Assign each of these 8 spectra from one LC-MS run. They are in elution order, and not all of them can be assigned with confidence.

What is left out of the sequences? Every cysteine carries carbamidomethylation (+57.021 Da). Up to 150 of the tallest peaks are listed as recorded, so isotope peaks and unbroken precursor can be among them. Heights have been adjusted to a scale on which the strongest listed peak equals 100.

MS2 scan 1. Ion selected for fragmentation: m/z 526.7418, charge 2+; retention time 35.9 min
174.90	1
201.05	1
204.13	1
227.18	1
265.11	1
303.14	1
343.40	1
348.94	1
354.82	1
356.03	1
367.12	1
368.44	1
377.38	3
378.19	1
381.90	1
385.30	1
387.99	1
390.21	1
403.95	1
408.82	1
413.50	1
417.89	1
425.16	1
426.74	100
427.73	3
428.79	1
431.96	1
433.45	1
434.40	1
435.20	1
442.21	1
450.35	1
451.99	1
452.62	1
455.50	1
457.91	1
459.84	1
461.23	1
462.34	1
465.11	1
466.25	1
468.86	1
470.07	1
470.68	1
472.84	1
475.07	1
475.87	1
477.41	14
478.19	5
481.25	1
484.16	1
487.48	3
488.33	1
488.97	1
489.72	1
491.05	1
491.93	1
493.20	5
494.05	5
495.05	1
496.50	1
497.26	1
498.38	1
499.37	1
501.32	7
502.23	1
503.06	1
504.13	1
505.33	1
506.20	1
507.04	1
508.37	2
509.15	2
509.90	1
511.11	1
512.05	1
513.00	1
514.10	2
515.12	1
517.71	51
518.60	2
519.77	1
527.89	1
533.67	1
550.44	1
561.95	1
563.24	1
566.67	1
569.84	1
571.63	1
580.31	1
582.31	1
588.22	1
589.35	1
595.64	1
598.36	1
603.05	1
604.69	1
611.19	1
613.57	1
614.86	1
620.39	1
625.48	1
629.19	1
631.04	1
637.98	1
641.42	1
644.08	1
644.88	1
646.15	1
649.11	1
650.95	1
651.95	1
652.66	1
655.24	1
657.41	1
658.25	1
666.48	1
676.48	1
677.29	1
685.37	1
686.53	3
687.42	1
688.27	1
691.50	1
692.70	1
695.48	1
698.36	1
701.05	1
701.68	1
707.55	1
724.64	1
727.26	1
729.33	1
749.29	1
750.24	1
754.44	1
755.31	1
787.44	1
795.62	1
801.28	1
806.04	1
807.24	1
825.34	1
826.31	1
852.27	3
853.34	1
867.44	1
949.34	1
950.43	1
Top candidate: LSPS(+79.97)PTSQR (confidence 50%)
Measured neutral mass: 1051.469 Da
Fragment matches: 426.74 y7^2+, 517.71 p-H2O^2+, 477.41 p-H3PO4^2+, 852.27 y7, 853.34 y7 isotope

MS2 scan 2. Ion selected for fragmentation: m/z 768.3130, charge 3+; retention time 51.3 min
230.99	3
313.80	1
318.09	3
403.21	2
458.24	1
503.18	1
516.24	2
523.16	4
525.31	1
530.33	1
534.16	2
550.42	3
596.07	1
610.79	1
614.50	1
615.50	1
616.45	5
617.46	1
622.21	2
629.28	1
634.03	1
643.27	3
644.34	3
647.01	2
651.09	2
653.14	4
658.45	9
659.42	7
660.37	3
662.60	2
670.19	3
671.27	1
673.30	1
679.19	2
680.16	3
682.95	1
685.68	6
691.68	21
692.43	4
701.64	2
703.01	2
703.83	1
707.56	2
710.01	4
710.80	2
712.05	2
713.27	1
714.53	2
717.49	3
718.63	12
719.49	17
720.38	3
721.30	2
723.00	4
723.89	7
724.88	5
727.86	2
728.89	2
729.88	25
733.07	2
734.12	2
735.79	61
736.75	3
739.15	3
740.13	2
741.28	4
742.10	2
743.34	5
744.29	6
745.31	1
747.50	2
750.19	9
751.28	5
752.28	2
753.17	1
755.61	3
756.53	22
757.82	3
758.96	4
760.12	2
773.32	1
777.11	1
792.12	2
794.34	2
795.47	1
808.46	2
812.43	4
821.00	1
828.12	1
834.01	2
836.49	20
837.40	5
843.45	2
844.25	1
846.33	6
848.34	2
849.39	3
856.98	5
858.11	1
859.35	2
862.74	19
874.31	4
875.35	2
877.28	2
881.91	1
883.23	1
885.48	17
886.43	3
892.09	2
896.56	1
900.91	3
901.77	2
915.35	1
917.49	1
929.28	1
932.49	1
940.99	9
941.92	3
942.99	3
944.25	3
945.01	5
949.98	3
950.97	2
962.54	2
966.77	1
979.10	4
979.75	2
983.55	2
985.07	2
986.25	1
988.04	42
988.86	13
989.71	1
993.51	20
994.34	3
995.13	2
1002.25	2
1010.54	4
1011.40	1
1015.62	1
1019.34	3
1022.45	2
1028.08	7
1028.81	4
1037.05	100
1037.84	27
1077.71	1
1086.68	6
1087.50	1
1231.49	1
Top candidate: MVSSEGS(+79.97)TESEHLEGMEAGQK (confidence 65%); or MVSSEGSTES(+79.97)EHLEGMEAGQK (confidence 25%); or MVSSEGST(+79.97)ESEHLEGMEAGQK (confidence 5%)
Species: Mus musculus | Measured neutral mass: 2301.917 Da
Fragment matches (top candidate): 1037.05 y19^2+, 735.79 p-H3PO4^3+, 988.04 y19-H3PO4^2+ or b9, 691.68 y19^3+, 993.51 y18^2+, 836.49 y16-H3PO4^2+, 885.48 y16^2+, 718.63 b13-H2O^2+ or y20-H2O^3+, 940.99 y17-H2O^2+, 658.45 y12^2+, 1086.68 y20^2+, 743.34 b14-H3PO4^2+, 856.98 y15^2+, 723.00 y13^2+, 900.91 y17-H3PO4^2+, 949.98 y17^2+, 849.39 y8, 318.09 b3, 550.42 y10^2+, 230.99 b2, 534.16 b5, 727.86 b13^2+

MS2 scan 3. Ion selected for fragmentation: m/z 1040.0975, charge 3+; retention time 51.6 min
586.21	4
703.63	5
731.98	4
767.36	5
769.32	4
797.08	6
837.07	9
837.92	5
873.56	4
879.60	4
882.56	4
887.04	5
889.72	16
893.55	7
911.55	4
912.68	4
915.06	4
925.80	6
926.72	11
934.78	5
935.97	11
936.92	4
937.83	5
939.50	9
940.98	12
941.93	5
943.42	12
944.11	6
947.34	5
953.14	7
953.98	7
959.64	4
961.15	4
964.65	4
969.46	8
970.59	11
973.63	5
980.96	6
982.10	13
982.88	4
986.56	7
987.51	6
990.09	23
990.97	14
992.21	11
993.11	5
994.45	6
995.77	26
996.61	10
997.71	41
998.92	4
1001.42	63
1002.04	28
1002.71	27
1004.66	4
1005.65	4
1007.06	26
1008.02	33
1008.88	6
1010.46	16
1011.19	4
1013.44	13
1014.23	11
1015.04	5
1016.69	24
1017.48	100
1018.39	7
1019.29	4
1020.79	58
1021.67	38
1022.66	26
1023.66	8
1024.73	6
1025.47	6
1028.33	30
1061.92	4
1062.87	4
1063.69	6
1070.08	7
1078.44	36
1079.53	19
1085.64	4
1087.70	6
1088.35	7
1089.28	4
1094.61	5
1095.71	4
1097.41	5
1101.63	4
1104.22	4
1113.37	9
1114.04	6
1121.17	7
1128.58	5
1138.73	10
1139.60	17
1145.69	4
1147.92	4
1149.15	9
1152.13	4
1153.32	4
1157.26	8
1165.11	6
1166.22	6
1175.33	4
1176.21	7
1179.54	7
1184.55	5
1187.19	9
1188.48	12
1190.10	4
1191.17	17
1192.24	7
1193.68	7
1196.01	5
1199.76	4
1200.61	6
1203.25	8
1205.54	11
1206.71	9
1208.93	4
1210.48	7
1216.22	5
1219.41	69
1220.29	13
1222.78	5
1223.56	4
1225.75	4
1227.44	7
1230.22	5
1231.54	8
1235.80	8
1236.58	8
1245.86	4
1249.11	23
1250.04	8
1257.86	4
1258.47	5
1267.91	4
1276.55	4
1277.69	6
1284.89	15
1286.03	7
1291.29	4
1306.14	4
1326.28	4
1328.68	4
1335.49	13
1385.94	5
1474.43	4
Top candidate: SSSSTTASSS(+79.97)PSTVVHSAHSEAADSTEMGDK (confidence 55%); or S(+79.97)SSSTTASSSPSTVVHSAHSEAADSTEMGDK (confidence 15%); or SSSSTTASS(+79.97)SPSTVVHSAHSEAADSTEMGDK (confidence 15%); or SSSSTTAS(+79.97)SSPSTVVHSAHSEAADSTEMGDK (confidence 5%)
Species: Mus musculus | Measured neutral mass: 3117.271 Da
Fragment matches (top candidate): 1078.44 y21^2+, 1249.11 y24^2+, 1284.89 y25^2+, 1335.49 y26^2+ or b27^2+, 935.97 y18^2+, 1205.54 y23^2+, 837.07 y16^2+, 1235.80 y25-H3PO4^2+, 767.36 y7

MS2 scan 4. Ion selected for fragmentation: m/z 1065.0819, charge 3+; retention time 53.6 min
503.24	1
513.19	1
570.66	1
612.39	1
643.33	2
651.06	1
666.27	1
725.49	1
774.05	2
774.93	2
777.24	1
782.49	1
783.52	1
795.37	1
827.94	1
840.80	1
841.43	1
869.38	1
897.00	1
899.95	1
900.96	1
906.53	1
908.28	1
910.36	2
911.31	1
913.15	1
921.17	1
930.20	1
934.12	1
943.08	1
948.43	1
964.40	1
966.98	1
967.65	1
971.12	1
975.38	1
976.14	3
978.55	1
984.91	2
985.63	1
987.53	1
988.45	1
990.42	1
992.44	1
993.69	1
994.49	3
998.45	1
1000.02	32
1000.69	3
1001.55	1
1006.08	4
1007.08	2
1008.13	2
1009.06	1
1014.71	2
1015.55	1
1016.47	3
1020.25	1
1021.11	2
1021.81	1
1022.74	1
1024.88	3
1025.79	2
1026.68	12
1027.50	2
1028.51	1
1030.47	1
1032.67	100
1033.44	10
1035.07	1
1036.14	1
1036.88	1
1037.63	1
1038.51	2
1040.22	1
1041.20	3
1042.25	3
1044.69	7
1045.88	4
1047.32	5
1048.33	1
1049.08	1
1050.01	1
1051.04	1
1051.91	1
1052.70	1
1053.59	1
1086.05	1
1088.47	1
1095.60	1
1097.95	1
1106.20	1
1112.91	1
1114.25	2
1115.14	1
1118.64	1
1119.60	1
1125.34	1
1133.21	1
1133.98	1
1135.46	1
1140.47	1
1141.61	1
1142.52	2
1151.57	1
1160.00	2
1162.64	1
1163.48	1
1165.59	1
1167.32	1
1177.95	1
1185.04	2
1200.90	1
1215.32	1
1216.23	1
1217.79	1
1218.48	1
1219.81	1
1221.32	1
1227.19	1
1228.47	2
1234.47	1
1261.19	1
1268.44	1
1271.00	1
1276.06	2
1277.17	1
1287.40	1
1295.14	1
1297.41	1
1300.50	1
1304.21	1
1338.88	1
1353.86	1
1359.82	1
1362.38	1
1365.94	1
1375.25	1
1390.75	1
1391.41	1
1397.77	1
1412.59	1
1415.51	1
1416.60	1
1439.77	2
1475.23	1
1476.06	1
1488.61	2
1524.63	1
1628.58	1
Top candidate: GLMAGGRPEGQYS(+79.97)EDEDT(+79.97)DTEEYREAK (confidence 60%); or GLMAGGRPEGQY(+79.97)SEDEDT(+79.97)DTEEYREAK (confidence 10%); or GLMAGGRPEGQY(+79.97)S(+79.97)EDEDTDTEEYREAK (confidence 5%)
Measured neutral mass: 3192.224 Da
Fragment matches (top candidate): 1032.67 p-H3PO4^3+, 1016.47 b26^3+, 643.33 b7

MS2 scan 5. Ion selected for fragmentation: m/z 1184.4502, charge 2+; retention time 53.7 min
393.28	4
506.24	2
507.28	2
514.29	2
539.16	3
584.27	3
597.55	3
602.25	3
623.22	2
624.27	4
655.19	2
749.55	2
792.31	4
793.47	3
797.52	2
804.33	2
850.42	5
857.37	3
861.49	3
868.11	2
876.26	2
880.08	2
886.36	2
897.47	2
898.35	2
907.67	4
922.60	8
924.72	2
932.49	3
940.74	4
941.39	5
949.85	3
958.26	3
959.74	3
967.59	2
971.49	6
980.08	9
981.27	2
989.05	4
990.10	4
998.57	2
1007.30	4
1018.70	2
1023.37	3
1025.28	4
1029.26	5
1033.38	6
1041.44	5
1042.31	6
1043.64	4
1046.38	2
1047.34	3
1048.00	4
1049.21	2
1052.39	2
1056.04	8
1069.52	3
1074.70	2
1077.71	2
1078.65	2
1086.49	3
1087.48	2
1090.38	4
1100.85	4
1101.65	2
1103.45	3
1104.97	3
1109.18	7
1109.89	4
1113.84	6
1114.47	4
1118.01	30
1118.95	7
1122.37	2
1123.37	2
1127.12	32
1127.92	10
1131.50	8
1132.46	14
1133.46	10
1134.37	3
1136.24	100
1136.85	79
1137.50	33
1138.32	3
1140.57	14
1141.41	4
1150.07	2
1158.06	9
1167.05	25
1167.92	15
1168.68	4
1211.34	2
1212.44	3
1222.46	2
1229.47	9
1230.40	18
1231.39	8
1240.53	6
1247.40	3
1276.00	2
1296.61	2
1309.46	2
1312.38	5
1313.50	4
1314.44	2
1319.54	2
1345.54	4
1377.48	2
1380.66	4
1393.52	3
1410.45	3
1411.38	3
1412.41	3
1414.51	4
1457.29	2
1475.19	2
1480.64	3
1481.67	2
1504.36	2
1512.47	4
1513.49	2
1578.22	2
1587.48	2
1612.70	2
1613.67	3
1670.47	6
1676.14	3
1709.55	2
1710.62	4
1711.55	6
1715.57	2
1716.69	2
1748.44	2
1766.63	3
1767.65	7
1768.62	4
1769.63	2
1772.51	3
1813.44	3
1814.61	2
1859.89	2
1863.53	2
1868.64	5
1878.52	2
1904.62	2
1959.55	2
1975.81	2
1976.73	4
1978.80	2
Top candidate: EENQTGPTTT(+79.97)PS(+79.97)DTQDLDMK (confidence 85%); or EENQTGPTTT(+79.97)PSDT(+79.97)QDLDMK (confidence 5%)
Intensity explained: 12% | Species: Mus musculus | Measured neutral mass: 2366.886 Da
Fragment matches (top candidate): 1132.46 y9, 1133.46 y9 isotope, 1229.47 y10, 1131.50 y10-H3PO4, 1041.44 b10-H3PO4, 1312.38 y11-H3PO4, 941.39 b9-NH3, 850.42 y7, 1313.50 y11-H3PO4 isotope, 393.28 y3, 1114.47 y9-H2O, 1766.63 y15, 857.37 b8, 1212.44 y10-NH3, 1393.52 y11-NH3, 584.27 b5-H2O, 958.26 b9, 1410.45 y11, 602.25 b5, 1975.81 b17, 1612.70 y13

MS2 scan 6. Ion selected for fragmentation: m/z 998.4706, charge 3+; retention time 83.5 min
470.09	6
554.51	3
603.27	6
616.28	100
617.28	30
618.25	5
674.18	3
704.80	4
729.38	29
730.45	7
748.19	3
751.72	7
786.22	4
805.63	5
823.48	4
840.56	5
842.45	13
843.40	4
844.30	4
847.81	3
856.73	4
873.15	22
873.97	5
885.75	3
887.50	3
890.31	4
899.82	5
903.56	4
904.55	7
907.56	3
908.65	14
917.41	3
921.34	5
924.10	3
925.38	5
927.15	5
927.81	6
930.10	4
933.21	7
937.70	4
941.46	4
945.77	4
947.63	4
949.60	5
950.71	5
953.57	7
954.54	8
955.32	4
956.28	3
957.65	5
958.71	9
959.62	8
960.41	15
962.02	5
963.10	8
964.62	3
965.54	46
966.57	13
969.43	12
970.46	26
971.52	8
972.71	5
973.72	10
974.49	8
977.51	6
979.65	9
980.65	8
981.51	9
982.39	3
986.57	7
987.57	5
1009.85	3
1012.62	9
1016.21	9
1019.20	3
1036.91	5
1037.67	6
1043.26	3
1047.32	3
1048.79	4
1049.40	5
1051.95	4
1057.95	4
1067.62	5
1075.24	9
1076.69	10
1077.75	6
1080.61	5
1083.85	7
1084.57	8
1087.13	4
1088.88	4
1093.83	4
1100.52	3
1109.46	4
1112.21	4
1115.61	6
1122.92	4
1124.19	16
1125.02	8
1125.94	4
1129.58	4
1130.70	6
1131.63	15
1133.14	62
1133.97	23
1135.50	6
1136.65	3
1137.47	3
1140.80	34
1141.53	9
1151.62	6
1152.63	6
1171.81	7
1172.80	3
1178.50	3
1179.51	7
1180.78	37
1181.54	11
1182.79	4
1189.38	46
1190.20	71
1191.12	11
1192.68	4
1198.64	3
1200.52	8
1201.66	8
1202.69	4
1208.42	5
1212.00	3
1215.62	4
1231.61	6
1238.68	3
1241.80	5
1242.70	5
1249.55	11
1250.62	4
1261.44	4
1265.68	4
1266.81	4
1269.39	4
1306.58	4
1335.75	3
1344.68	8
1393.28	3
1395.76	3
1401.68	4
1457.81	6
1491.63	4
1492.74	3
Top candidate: S(+79.97)PQAQDTLGSLAGGQTGCTIQLLPEQDK (confidence 85%)
Intensity explained: 40% | Species: Mus musculus | Measured neutral mass: 2992.390 Da
Fragment matches: 616.28 y5, 1133.14 b22^2+, 1189.38 b23^2+ or b24-H3PO4^2+, 1180.78 b23-H2O^2+, 1140.80 b23-H3PO4^2+, 617.28 y5 isotope, 729.38 y6, 970.46 y8, 873.15 y16^2+, 1124.19 b22-H2O^2+, 960.41 b9-H2O, 908.65 y17^2+, 842.45 y7, 1249.55 b12, 1076.69 b21^2+, 1012.62 b20^2+, 971.52 y8 isotope, 1344.68 y11, 730.45 y6 isotope, 921.34 b8, 1491.63 b15, 1250.62 b12 isotope, 1306.58 b13, 1401.68 y12, 843.40 y7 isotope, 1492.74 b15 isotope, 1178.50 b11

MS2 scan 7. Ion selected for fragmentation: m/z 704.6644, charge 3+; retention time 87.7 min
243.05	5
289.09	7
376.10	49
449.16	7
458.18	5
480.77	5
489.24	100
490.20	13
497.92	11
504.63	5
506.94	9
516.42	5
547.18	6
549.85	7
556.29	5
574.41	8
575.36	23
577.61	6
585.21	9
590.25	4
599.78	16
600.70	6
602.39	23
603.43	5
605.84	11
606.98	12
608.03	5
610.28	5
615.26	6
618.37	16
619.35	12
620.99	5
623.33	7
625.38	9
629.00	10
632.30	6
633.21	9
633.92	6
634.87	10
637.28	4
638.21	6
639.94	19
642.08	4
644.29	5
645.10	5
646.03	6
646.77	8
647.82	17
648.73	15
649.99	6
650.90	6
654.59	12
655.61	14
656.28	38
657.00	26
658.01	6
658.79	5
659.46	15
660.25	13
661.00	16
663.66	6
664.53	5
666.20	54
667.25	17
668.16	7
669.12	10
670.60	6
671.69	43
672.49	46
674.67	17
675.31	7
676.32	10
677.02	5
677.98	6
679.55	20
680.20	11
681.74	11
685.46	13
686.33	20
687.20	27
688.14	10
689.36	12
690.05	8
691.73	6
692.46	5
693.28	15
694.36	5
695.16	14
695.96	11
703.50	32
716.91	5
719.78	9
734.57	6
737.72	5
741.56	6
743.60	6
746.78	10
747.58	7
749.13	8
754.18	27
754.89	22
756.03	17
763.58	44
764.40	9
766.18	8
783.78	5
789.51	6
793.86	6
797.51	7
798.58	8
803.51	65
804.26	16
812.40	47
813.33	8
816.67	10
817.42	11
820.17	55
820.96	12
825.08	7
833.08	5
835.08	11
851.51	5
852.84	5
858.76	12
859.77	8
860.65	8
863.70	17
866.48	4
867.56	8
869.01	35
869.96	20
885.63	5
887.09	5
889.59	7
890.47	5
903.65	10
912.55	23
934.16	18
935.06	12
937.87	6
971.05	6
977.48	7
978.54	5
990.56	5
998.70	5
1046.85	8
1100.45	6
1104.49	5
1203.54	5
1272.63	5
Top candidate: GT(+79.97)PQT(+79.97)PKDDPVLTLLSNR (confidence 99%)
Intensity explained: 32% | Species: Mus musculus | Measured neutral mass: 2110.971 Da
Fragment matches: 489.24 y4, 803.51 b14-H2O^2+, 820.17 b15-H3PO4^2+, 376.10 y3, 812.40 b14^2+, 672.49 p-H3PO4^3+, 763.58 b14-H3PO4^2+, 656.28 b12-H3PO4^2+, 869.01 b15^2+, 602.39 y5, 912.55 b16^2+, 686.33 y6-NH3 or y12^2+, 863.70 b16-H3PO4^2+, 490.20 y4 isotope, 506.94 y9^2+, 289.09 y2, 547.18 b5-H3PO4, 1100.45 b9, 603.43 y5 isotope, 644.29 b6-H3PO4

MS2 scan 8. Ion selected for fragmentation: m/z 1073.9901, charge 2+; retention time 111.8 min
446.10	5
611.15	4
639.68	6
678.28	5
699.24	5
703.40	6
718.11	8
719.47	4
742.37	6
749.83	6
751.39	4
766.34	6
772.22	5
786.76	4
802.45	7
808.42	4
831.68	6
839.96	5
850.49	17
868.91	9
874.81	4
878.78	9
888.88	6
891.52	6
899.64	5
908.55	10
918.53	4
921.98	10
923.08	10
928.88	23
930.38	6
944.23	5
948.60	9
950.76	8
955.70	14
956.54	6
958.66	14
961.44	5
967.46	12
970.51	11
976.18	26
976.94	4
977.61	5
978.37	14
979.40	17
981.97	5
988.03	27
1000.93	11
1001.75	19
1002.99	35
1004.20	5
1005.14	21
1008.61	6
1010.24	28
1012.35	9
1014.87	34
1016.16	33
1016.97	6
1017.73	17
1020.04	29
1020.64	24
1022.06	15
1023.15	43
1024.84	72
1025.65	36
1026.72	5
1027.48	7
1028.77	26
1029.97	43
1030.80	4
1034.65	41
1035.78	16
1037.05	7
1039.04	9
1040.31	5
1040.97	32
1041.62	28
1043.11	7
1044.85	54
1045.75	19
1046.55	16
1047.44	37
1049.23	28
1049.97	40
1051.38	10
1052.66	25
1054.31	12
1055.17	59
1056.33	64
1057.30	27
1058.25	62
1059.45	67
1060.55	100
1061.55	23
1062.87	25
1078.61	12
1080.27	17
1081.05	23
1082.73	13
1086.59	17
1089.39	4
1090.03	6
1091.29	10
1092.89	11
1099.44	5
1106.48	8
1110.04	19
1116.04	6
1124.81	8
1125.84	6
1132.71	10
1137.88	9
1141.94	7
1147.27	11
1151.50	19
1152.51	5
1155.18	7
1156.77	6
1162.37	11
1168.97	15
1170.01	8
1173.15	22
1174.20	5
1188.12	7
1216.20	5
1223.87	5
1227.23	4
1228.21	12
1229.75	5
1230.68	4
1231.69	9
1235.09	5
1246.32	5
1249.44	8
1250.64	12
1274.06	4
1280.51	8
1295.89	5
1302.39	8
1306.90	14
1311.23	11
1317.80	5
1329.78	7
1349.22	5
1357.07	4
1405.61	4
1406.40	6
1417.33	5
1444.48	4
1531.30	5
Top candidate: (-17.03)-QLS(+79.97)PES(+79.97)LGTLQFGELSLGK (confidence 85%)
Intensity explained: 11% | Species: Mus musculus | Measured neutral mass: 2145.966 Da
Fragment matches: 1024.84 p-H3PO4^2+, 1056.33 b9, 1057.30 b9 isotope, 1151.50 b10-H2O, 850.49 y8, 978.37 y9, 1231.69 y12-H2O, 1280.51 b11-NH3, 703.40 y7, 1444.48 b12

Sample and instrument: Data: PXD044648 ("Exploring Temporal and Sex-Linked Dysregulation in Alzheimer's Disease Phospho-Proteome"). The sample material stems from Mus musculus. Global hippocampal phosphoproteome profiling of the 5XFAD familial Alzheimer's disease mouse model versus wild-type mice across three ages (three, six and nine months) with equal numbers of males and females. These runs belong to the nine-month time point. Hippocampus lysed in 2% SDS with protease/phosphatase inhibitors, FASP digestion with LysC/trypsin, C18 desalting, TiO2 phosphopeptide enrichment; 300 ng injected, randomized; NanoAcquity UPLC with Orbitrap Elite LC-MS/MS. Digestion enzyme: trypsin. Mass spectrometer: LTQ Orbitrap Elite. Fragmentation method: CID. Expect fragment mass errors of up to 0.5 m/z.